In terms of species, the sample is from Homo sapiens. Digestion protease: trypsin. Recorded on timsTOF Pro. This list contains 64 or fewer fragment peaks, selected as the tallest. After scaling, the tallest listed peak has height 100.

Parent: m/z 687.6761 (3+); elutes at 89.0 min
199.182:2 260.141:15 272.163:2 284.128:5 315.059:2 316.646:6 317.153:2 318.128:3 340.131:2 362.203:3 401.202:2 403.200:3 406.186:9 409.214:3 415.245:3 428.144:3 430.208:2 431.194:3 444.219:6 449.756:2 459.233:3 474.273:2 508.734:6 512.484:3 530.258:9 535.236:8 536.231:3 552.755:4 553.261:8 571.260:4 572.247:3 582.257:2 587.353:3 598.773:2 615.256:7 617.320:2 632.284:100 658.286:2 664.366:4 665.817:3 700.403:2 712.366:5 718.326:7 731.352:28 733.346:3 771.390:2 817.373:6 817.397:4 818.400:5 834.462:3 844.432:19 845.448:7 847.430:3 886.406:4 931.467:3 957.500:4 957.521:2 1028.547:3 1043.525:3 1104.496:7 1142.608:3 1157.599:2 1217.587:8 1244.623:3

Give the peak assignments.
y3 406.186; y4 535.236; y5 632.284; y5++ 316.646; y6 731.352; y7 844.432; y8 957.521; y9 1028.547; y10 1157.599; y11 1244.623; b5 571.260; b6 718.326; b7 817.397; b10 1104.496; b11 1217.587; y5-NH3 615.256; b8-H2O 886.406; a2 260.141; SEAL internal 401.202; PGEF internal 431.194; PGEFV internal 530.258

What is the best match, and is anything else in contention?
C(pam)LPGEFVSEALLVPEGC(pam)R 99%

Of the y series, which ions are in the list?
y3, y4, y5, y6, y7, y8, y9, y10 and y11.

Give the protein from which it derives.
Amyloid beta precursor like protein 1 (APLP1, P51693), residues 140 to 157.

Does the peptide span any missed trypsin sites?
No missed cleavages.

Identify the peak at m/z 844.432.
Ion y7 is the peak at m/z 844.432: the last 7 residues (LVPEGCR), charge 1+.